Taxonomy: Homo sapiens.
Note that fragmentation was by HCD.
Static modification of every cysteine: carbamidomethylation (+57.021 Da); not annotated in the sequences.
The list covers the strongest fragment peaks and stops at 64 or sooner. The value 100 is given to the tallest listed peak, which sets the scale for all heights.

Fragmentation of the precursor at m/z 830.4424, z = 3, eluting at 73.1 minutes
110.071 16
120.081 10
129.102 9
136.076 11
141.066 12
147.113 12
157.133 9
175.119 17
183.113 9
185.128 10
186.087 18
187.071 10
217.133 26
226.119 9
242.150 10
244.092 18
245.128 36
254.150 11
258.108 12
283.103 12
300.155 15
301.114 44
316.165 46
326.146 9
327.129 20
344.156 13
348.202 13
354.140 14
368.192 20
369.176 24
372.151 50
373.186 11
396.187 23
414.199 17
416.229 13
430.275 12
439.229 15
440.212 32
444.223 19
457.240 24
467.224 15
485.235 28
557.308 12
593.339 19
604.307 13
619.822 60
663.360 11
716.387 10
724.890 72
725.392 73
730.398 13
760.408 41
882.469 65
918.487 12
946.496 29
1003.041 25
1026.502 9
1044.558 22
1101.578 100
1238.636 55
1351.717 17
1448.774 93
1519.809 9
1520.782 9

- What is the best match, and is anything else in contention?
  GGADALLGAPFAPLHGGGSLHYALAR
ID confidence: 0.99

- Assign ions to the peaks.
  1101.578 is y11, 1448.774 is y14, 725.392 is y14^2 M+1, 724.890 is y14^2, 882.469 is y17^2, 619.822 is y12^2, 1238.636 is y12, 372.151 is b5, 316.165 is internal APF, 301.114 is b4, 760.408 is y15^2, 245.128 is internal PF, 946.496 is y19^2, 485.235 is b6, 217.133 is internal PF-28, 1003.041 is y20^2, 457.240 is a6, 1044.558 is y10, 593.339 is y5, 186.087 is b3, 244.092 is internal GAD, 1351.717 is y13, 175.119 is y1, 110.071 is H immonium, 300.155 is internal DAL, 467.224 is b6-18, 354.140 is b5-18, 348.202 is internal PLH, 344.156 is a5, 730.398 is y6, 283.103 is b4-18, 258.108 is internal ADA, 430.275 is y4, 136.076 is Y immonium, 373.186 is internal GAPF, 663.360 is internal PFAPLH, 185.128 is internal AL, 187.071 is internal AD, 242.150 is internal LGA, 120.081 is F immonium, 1519.809 is y15, 157.133 is internal AL-28, 226.119 is internal GAP

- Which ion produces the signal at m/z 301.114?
  At m/z 301.114 the ion is b4, which denotes the first 4 residues (GGAD), charge 1+.

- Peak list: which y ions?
  y1, y4, y5, y6, y10, y11, y12, y13, y14, y15, y17, y19 and y20.

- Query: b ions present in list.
  b3, b4, b5 and b6.